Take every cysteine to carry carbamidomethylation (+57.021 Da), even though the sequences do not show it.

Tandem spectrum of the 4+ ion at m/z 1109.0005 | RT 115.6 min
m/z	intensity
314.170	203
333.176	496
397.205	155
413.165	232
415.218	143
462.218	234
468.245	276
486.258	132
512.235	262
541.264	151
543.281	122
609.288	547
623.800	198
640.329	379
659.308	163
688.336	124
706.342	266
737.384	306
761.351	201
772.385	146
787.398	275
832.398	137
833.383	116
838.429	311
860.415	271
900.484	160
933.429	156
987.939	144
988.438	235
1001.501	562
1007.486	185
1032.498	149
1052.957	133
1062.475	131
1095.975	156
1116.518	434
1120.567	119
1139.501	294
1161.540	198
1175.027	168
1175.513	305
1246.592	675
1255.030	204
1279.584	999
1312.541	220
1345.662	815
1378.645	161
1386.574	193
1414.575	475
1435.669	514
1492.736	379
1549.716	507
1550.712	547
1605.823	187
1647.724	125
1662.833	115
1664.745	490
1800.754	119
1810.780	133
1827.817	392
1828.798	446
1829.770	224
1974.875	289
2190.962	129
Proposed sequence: AIETAGYKPGEEVFLGFDCASSEFYDNGVYDYTKFEGEK
Est. probability: 99%
Mods: only the fixed ones; Chemical formula: C201H282N44O68S; Monoisotopic mass: 4431.9682 Da; Intensity explained: 75%; Bond coverage: 29 of 38; Protein: Enolase (eno, Q8DTS9); Position in protein: 225-263; Taxon: Streptococcus mutans; Measured neutral mass: 4431.973 Da
Annotated peaks:
1279.584 y10
1345.662 b13
1246.592 b12
1001.501 y8
609.288 y5
1550.712 y13 iso1
1435.669 y12
1549.716 y13
333.176 y3
1664.745 y14
1414.575 y24(2+)
1116.518 y9
1827.817 y15
1492.736 b14
838.429 y7
737.384 y6
1139.501 y19(2+)
1974.875 y16
468.245 b5-H2O
706.342 b7
512.235 internal PGEEV
988.438 y16(2+) iso1
462.218 y4
413.165 internal PGEE
1312.541 y22(2+)
1255.030 y21(2+)
314.170 b3
623.800 b12(2+)
1605.823 b15
1175.027 y20(2+)
1378.645 y11
1095.975 y18(2+)
397.205 b4-H2O
987.939 y16(2+)
415.218 b4
1810.780 y15-NH3
486.258 b5
2190.962 y18
1647.724 y14-NH3
688.336 b7-H2O
543.281 b6
1662.833 b16

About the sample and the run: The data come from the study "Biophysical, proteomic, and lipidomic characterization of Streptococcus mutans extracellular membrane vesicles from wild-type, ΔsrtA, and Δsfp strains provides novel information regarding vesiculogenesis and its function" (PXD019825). The sample was sourced from Streptococcus mutans serotype C. Sample details: material: cytoplasmic membrane; medium: Terleckyj defined medium; genotype: sfp deletion. Proteins were digested with trypsin. The measurements were made on Q Exactive HF.